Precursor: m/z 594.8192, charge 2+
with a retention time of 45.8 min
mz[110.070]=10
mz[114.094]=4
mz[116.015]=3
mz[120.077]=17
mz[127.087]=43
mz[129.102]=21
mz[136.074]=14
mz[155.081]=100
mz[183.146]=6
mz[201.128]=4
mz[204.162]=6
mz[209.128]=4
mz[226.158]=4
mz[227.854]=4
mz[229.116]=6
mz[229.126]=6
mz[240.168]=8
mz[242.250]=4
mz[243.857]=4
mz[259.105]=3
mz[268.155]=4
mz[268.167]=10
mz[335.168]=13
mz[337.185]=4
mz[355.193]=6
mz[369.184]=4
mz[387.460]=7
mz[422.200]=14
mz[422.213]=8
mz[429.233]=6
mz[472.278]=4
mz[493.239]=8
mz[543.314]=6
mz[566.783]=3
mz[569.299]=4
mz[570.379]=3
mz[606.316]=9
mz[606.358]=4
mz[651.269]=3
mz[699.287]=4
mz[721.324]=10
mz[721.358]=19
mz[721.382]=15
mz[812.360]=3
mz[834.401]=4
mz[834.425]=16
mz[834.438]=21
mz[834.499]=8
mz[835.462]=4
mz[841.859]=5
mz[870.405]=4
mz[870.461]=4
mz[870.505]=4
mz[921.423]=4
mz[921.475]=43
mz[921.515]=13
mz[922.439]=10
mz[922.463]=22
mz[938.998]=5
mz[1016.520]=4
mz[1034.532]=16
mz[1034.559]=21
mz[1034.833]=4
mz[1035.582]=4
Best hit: GPLSLDLASMGK
Chance of being right: 99%
Not ruled out: none close
Molecular formula: C51H89N13O17S
Error: +1.5 ppm
Explained intensity: 54%
Order not fixed by the main ion series: G1-P2, M10-K12
Matched peaks: {"335.17": "y3", "422.21": "y4", "493.24": "y5", "606.32": "y6", "721.36": "y7", "834.44": "y8", "921.48": "y9", "1034.56": "y10", "155.08": "b2", "268.17": "b3", "355.19": "b4", "129.10": "y1-H2O", "1016.52": "y10-H2O", "337.19": "b4-H2O", "127.09": "a2", "240.17": "a3", "201.13": "internal-LS", "229.12": "internal-LD", "429.23": "internal-LSLD"}

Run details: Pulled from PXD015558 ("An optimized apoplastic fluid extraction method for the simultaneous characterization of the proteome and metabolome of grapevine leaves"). The sample was sourced from Vitis vinifera. The study optimises a vacuum-infiltration-centrifugation method to extract apoplastic fluid from grapevine leaves for simultaneous proteome and metabolome profiling. Two cultivars, Trincadeira and Regent, were sampled from clonal plants. Proteins were fractionated by 1D gel and digested in-gel. Conditions of this sample: material: leaf apoplastic fluid; extract: apoplastic proteins, methanol/ammonium acetate precipitated, in-gel trypsin digest. Digestion of the proteins employed trypsin. Data were collected on TripleTOF 6600.